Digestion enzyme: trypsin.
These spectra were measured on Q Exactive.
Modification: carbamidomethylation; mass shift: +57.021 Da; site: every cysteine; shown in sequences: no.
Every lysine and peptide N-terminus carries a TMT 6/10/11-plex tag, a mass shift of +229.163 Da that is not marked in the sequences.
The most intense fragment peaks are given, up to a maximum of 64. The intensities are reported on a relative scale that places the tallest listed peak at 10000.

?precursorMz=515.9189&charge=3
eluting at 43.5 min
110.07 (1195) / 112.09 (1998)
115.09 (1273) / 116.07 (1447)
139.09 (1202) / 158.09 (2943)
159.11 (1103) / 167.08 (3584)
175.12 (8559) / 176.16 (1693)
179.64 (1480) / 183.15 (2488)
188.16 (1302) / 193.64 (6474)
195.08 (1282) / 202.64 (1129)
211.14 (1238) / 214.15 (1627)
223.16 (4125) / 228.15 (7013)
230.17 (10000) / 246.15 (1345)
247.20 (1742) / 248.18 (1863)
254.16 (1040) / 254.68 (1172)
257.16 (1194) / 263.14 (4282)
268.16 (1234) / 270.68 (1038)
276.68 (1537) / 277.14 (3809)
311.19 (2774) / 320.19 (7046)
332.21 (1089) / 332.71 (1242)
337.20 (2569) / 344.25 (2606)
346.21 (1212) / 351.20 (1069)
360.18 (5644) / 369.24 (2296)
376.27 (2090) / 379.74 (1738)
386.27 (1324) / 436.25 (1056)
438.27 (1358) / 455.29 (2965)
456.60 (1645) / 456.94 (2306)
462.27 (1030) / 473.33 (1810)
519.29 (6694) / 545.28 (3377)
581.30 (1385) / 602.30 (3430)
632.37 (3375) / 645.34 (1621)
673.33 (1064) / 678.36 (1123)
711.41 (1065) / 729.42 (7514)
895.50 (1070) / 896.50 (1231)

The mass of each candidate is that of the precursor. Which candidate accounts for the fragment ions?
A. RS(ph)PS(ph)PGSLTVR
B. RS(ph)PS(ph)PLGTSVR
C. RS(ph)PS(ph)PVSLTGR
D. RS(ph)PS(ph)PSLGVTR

Option B: RS(ph)PS(ph)PLGTSVR.

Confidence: almost certain, 99%
Fragment annotation:
* 112.09 = Imm-R-NH3
* 158.09 = y1-NH3
* 175.12 = y1
* 193.64 = b1^2+
* 228.15 = b2-H3PO4^2+
* 230.17 = whole tag
* 257.16 = y2-NH3
* 268.16 = internal PLG
* 276.68 = b3-H3PO4^2+
* 277.14 = b2^2+
* 360.18 = b4-H3PO4^2+
* 386.27 = b1
* 455.29 = b2-H3PO4
* 462.27 = y4
* 519.29 = y5
* 632.37 = y6
* 711.41 = y7-H2O
* 729.42 = y7
* 895.50 = y9-H3PO4